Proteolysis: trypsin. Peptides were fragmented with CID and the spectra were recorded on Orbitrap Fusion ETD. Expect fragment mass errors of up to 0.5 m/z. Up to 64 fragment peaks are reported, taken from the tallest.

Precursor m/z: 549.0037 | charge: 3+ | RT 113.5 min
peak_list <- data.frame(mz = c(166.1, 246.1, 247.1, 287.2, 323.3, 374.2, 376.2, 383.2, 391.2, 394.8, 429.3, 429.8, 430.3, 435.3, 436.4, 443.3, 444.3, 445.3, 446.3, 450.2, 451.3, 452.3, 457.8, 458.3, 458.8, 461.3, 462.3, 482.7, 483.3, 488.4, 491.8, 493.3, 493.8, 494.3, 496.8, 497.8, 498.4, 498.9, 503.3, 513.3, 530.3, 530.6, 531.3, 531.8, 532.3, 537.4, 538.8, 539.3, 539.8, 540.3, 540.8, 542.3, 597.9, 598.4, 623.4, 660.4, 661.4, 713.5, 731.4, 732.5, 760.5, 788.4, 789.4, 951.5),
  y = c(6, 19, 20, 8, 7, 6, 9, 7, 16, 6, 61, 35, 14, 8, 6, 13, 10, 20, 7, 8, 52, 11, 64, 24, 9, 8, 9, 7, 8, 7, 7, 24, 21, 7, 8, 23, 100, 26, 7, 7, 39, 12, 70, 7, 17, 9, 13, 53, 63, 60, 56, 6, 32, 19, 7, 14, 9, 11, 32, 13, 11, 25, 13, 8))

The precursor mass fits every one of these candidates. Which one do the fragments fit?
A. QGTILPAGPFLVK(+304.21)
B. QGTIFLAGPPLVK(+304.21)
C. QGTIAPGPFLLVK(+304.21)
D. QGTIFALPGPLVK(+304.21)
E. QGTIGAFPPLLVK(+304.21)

Candidate B. Count of matched b and y ions: 5 for A, 10 for B, 5 for C, 6 for D and 3 for E.

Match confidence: 99%
Annotated peaks:
  451.3 y1
  760.5 y4
  429.3 y5^2
  457.8 y6^2
  493.3 y7^2
  623.4 y9^2
  287.2 b3
  660.4 b6
  731.4 b7
  788.4 b8
  394.8 b8^2
  443.3 b9^2
  491.8 b10^2
  597.9 b12^2
  383.2 b4-NH3
  530.3 b5-NH3
  482.7 b10-H2O^2
  539.3 b11-H2O^2
  452.3 y1 13C
  732.5 b7 13C
  789.4 b8 13C